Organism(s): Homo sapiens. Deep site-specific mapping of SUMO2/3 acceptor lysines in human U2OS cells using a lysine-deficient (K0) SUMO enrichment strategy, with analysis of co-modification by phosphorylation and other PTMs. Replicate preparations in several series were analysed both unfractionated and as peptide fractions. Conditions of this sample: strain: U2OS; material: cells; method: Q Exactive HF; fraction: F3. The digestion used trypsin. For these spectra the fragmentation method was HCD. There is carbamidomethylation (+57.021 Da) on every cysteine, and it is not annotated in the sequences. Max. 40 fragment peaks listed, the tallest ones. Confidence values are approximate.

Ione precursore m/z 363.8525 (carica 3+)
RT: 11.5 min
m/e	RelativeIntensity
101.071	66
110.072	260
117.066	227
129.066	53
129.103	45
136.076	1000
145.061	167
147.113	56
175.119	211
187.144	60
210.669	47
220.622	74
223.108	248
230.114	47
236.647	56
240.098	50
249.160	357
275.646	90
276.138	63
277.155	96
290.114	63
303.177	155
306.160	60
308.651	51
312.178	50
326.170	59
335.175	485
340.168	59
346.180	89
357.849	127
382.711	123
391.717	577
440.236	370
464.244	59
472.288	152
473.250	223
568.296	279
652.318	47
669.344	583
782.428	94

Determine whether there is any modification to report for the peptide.
No, nothing to report.

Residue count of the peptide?
A total of 9 residues.

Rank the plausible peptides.
GSYLTQHQR, very high, 99%

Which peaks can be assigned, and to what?
y1 +R (175.119), y2 +Q (303.177), y3 +H (440.236), y3 2+ (220.622), y4 +Q (568.296), y5 +T (669.344), y5 2+ (335.175), y6 +L (782.428), y6 2+ (391.717), y7 2+ +Y (473.250), b2 +GS (145.061), y4-NH3 2+ (276.138), y5-NH3 (652.318), y5-H2O 2+ (326.170), y6-H2O 2+ (382.711), y7-H2O 2+ (464.244), b3-H2O (290.114), a2 (117.066), parent-H2O 3+ (357.849), internal-TQ (230.114), internal-YL-CO (249.160), internal-YL (277.155), imm(Q) (101.071), imm(H) (110.072), imm(Y) (136.076)